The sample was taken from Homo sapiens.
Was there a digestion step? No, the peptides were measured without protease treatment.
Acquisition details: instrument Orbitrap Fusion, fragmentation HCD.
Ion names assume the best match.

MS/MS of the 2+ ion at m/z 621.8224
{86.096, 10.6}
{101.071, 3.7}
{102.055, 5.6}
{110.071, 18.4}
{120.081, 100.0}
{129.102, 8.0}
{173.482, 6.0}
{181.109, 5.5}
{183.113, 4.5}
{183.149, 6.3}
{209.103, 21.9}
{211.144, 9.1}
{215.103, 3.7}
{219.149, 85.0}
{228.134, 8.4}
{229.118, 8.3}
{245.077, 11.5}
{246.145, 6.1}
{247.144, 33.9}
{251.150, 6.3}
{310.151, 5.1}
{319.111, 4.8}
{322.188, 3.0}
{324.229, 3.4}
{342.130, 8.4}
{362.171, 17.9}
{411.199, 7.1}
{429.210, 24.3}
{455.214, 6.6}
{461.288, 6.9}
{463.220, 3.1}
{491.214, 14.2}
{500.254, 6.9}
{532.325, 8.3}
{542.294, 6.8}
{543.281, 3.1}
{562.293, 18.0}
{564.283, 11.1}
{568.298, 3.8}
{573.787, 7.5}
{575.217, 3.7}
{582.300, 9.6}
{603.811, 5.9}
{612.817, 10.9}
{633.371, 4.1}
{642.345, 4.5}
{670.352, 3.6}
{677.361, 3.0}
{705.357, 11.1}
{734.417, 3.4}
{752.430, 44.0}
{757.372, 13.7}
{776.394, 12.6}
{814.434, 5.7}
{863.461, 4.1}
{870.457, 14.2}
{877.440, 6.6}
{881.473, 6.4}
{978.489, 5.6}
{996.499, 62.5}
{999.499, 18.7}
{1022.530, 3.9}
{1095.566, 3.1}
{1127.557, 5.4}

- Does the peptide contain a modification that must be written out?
  None to report.

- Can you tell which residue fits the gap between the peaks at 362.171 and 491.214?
  The gap amounts to 129.043; the matching residue is glutamate (E) at residue mass 129.043.

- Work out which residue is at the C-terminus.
  Threonine, T.

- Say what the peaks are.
  429.21  y4+
542.29  y5+
752.43  y7+
881.47  y8+
996.50  y9+
1095.57  y10+
247.14  b2+
362.17  b3+
491.21  b4+
814.43  b7+
1022.53  b9+
562.29  b10++
102.06  y1-H2O+
411.20  y4-H2O+
734.42  y7-H2O+
863.46  y8-H2O+
978.49  y9-H2O+
219.15  a2+
463.22  a4+
612.82  precursor-H2O++
181.11  internal HA-CO
183.15  internal PL-CO
209.10  internal HA
211.14  internal PL
215.10  internal VD
245.08  internal DE
251.15  internal IH
310.15  internal HAT
322.19  internal IHA
324.23  internal PLI
342.13  internal DEP
455.21  internal DEPL
461.29  internal PLIH
532.33  internal PLIHA
633.37  internal PLIHAT
86.10  Imm-L/I
110.07  Imm-H
120.08  Imm-F

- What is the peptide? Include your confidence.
  FVDEPLIHATT [99%]

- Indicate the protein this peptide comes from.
  Kinectin (KTN1, Q86UP2), residues 222 to 232.

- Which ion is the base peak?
  The ion at m/z 120.081 is Imm-F, corresponding to the immonium ion of phenylalanine.

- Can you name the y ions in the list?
  y4, y5, y7, y8, y9 and y10.

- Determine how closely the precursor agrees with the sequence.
  Compared with the calculated m/z (621.8219), the error amounts to +0.8 ppm.